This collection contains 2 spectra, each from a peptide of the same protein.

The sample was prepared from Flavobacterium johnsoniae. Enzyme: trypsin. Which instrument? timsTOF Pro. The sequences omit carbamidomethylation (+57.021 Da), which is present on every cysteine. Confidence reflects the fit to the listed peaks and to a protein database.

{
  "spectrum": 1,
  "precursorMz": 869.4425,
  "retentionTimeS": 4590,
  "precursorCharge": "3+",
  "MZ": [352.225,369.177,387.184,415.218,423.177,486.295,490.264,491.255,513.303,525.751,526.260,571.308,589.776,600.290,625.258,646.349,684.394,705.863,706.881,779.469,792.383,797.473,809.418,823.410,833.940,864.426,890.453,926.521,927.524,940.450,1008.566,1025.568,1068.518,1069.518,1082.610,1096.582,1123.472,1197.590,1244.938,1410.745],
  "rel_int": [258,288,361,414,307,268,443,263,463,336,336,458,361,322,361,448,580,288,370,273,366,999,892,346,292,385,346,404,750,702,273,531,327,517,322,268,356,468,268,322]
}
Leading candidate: TPSTIALLEVGEQAQQMYGVQSQK
ID confidence: confident
Fragment ions:
797.473 b8
809.418 y7
940.450 y8
684.394 b7
1025.568 b10
571.308 b6
646.349 y6
490.264 y4
926.521 b9
792.383 y7-NH3
387.184 b4
589.776 y10-H2O^2
525.751 y9-H2O^2
1068.518 y9
1082.610 b11
1410.745 b14
369.177 b4-H2O
779.469 b8-H2O

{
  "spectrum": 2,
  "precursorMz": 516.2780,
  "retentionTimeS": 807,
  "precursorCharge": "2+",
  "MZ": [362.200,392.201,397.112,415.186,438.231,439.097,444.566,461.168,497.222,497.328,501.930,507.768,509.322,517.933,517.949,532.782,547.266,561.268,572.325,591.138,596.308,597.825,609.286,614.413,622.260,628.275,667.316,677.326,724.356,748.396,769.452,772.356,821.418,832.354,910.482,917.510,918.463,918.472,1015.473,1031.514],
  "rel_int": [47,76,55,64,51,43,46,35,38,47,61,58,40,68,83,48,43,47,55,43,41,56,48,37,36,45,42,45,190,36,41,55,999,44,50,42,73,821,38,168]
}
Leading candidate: IPPQTGQYK
ID confidence: confident
Fragment ions:
821.418 y7
918.472 y8
724.356 y6
507.768 parent-NH3^2
438.231 y3
596.308 y5

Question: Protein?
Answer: DNA polymerase III subunit gamma/tau (dnaX, A0A1M5UIV5).

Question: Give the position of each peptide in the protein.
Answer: IPPQTGQYK (102-110), TPSTIALLEVGEQAQQMYGVQSQK (286-309).

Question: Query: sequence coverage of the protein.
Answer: The sequence coverage is 33 of 361 residues, equal to 9%.